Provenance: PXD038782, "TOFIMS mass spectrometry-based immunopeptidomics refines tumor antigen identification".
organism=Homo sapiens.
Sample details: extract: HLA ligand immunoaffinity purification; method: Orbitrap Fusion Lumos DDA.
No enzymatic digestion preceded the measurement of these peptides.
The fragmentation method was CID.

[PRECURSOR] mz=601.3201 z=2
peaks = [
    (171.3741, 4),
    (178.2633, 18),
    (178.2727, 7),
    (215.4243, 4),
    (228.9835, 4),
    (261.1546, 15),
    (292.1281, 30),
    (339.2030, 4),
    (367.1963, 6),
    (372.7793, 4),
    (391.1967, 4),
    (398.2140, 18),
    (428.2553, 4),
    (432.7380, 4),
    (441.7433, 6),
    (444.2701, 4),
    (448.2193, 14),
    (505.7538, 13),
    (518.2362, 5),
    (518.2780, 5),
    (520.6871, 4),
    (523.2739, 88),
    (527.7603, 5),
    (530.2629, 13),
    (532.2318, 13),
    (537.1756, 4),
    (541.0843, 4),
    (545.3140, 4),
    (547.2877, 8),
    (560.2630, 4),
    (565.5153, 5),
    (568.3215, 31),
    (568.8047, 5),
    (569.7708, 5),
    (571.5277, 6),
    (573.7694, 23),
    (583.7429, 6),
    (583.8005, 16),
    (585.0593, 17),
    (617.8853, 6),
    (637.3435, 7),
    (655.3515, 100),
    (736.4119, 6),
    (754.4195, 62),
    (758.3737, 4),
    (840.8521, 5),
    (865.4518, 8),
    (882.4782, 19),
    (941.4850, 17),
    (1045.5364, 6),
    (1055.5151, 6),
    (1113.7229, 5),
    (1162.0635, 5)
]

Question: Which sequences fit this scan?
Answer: GVYQVSGLHNK 99%

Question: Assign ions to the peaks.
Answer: 261.1546 -> y2, 292.1281 -> int(YQ), 391.1967 -> int(VYQ), 398.2140 -> y3, 432.7380 -> y8-H2O(2+), 441.7433 -> y8(2+), 448.2193 -> b4, 523.2739 -> y9(2+), 530.2629 -> b5-NH3, 547.2877 -> b5, 568.3215 -> y5, 637.3435 -> y6-H2O, 655.3515 -> y6, 736.4119 -> y7-H2O, 754.4195 -> y7, 865.4518 -> y8-NH3, 882.4782 -> y8, 941.4850 -> b9, 1045.5364 -> y9, 1055.5151 -> b10

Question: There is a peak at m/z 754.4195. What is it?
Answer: It is y7 at m/z 754.4195: the last 7 residues (VSGLHNK), charge 1+.